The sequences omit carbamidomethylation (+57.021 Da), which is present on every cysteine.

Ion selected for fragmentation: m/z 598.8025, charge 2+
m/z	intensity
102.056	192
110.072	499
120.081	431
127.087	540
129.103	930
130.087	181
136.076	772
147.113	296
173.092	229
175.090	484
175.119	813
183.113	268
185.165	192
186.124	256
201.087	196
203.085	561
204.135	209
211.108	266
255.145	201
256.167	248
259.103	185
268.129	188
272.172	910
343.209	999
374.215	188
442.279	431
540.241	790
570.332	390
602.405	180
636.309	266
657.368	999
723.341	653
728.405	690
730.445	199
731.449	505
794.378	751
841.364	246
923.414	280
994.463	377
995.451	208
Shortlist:
  [Gln->pyro-Glu]-QVGSNASQVAPR - 0.99
Precursor error: -3.4 ppm
Explained intensity: 41%
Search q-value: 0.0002
Protein: RRM domain-containing protein (Tb10.61.3120, Q388L9)
Protein positions: 109-120
Organism: Trypanosoma brucei
Precursor neutral mass: 1195.590 Da
Peak assignments:
102.056	192	?
110.072	499	?
120.081	431	?
127.087	540	?
129.103	930	?
130.087	181	?
136.076	772	?
147.113	296	?
173.092	229	?
175.090	484	?
175.119	813	y1
183.113	268	a2
185.165	192	?
186.124	256	?
201.087	196	?
203.085	561	?
204.135	209	?
211.108	266	b2
255.145	201	y2-NH3
256.167	248	?
259.103	185	int(GSN)
268.129	188	b3
272.172	910	y2
343.209	999	y3
374.215	188	?
442.279	431	y4
540.241	790	b6
570.332	390	y5
602.405	180	?
636.309	266	?
657.368	999	y6
723.341	653	?
728.405	690	y7
730.445	199	?
731.449	505	?
794.378	751	?
841.364	246	?
923.414	280	?
994.463	377	?
995.451	208	?

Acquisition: The sample analysed here came from Trypanosoma brucei. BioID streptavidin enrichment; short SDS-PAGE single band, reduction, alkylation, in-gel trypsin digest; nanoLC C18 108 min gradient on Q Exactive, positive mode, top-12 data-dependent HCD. Sample conditions: material: cells; time: bloodstream form. Proteolytic enzyme: trypsin. Instrument used: Q Exactive. Fragment peaks have been charge-reduced to 1+ wherever their charge could be determined.